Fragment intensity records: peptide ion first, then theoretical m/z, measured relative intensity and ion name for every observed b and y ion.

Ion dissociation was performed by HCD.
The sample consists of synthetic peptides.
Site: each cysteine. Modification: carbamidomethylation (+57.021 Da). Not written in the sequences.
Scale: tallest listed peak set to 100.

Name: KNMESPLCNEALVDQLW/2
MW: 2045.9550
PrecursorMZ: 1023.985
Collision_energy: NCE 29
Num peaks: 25
205.0972 75 y1
243.1452 7 b2
318.1812 100 y2
374.1856 11 b3
446.2398 11 y3
503.2282 34 b4
561.2667 11 y4
590.2603 81 b5
602.2603 30 b10++
637.7788 71 b11++
660.3351 8 y5
687.3130 14 b6
694.3209 68 b12++
743.8550 44 b13++
773.4192 6 y6
800.3971 42 b7
801.3685 36 b14++
865.3978 28 b15++
921.9399 47 b16++
960.4277 25 b8
1074.4707 13 b9
1203.5133 25 b10
1274.5504 37 b11
1387.6344 44 b12
1486.7029 20 b13

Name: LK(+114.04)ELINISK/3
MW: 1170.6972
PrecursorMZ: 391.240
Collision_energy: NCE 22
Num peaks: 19
147.1128 5 y1
178.6183 2 b2++
231.1396 5 y4++
234.1448 29 y2
243.1396 5 b3++
287.6816 4 y5++
299.6816 4 b4++
347.2289 19 y3
356.2292 9 b2
413.2451 2 b6++
461.2718 100 y4
485.2718 22 b3
529.8138 9 y8++
574.3559 26 y5
598.3559 82 b4
687.4399 4 y6
711.4399 11 b5
816.4825 5 y7
825.4828 5 b6

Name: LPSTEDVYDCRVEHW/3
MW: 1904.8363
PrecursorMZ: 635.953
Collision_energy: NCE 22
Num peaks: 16
205.0972 31 y1
211.1441 25 b2
298.1761 3 b3
342.1561 6 y2
443.7031 56 y6++
582.7482 6 y8++
632.2824 16 y9++
643.2933 6 b6
689.7959 9 y10++
754.3171 16 y11++
782.8510 6 b13++
804.8410 19 y12++
848.3570 100 y13++
851.3805 37 b14++
896.8834 47 y14++
1020.4520 12 b9

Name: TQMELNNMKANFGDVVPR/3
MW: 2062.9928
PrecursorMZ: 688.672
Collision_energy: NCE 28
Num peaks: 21
175.1190 3 y1
230.1135 51 b2
272.1717 11 y2
361.1540 5 b3
371.2401 4 y3
470.3085 10 y4
490.1966 4 b4
551.8038 4 y10++
585.3355 3 y5
617.3240 5 y11++
642.3569 17 y6
674.3455 6 y12++
731.3670 20 y13++
787.9090 25 y14++
789.4254 7 y7
852.4303 28 y15++
903.4683 9 y8
917.9506 100 y16++
974.5054 16 y9
1102.6003 6 y10
1233.6409 3 y11

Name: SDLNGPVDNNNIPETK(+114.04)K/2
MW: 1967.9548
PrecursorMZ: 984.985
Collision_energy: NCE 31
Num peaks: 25
203.0663 2 b2
316.1503 2 b3
389.2507 9 y2
430.1932 6 b4
487.2147 3 b5
490.2984 15 y3
619.3409 3 y4
683.3359 1 b7
716.3937 100 y5
741.8810 5 y12++
770.3917 6 y13++
798.3629 2 b8
827.4132 3 y14++
829.4778 6 y6
883.9552 2 y15++
943.5207 4 y7
1026.4487 1 b10
1057.5636 4 y8
1140.4916 2 b11
1171.6066 6 y9
1253.5757 5 b12
1286.6335 8 y10
1385.7019 1 y11
1482.7546 5 y12
1539.7761 4 y13

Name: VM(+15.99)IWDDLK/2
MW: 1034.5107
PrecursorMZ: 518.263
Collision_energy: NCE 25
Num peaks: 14
147.1128 7 y1
247.1111 68 b2
260.1969 32 y2
360.1952 15 b3
375.2238 5 y3
395.2107 1 y6++
468.7284 20 y7++
490.2508 9 y4
546.2745 3 b4
661.3014 2 b5
676.3301 39 y5
776.3284 7 b6
789.4141 100 y6
936.4495 19 y7

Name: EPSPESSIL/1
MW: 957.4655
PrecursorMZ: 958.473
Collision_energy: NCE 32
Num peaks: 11
227.1026 59 b2
245.1860 4 y2
314.1347 100 b3
411.1874 8 b4
419.2500 2 y4
540.2300 3 b5
645.3454 27 y6
714.2941 5 b7
732.3774 2 y7
827.3781 3 b8
829.4302 2 y8

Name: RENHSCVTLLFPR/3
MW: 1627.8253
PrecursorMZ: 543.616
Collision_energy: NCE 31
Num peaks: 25
175.1190 10 y1
269.1300 26 b4++
272.1717 14 y2
286.1510 2 b2
312.6461 27 b5++
392.6614 70 b6++
400.1939 11 b3
419.2401 32 y3
442.1956 31 b7++
492.7194 28 b8++
503.2811 1 y8++
532.3242 63 y4
537.2528 33 b4
549.2615 14 b9++
605.8035 7 b10++
615.3266 3 y10++
624.2849 12 b5
645.4083 52 y5
746.4559 100 y6
784.3155 9 b6
845.5244 29 y7
883.3839 6 b7
984.4316 3 b8
1005.5550 19 y8
1092.5870 7 y9

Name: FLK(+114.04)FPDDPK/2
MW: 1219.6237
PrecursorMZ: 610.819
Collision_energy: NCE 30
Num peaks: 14
147.1128 8 y1
244.1656 100 y2
261.1598 10 b2
359.1925 4 y3
480.7429 10 y7++
503.2976 46 b3
537.2849 8 y8++
571.2722 36 y5
650.3660 19 b4
718.3406 48 y6
747.4188 1 b5
960.4785 35 y7
977.4727 12 b7
1073.5626 2 y8

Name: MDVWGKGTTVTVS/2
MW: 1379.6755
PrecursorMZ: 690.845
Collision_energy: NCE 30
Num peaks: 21
106.0499 5 y1
205.1183 50 y2
247.0747 100 b2
306.1660 13 y3
346.1431 72 b3
488.7315 8 b9++
506.2820 3 y5
532.2224 20 b4
538.2657 6 b10++
588.7896 23 b11++
717.3389 9 b6
774.3604 4 b7
792.4462 5 y8
849.4677 19 y9
875.4080 10 b8
976.4557 26 b9
1035.5470 20 y10
1075.5240 20 b10
1134.6154 4 y11
1176.5718 26 b11
1249.6423 3 y12

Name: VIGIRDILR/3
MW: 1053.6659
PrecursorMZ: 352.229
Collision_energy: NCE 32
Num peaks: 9
175.1190 44 y1
213.1598 2 b2
288.2030 6 y2
336.7112 2 y5++
393.2532 4 y6++
401.2871 22 y3
421.7640 100 y7++
478.3060 57 y8++
516.3140 18 y4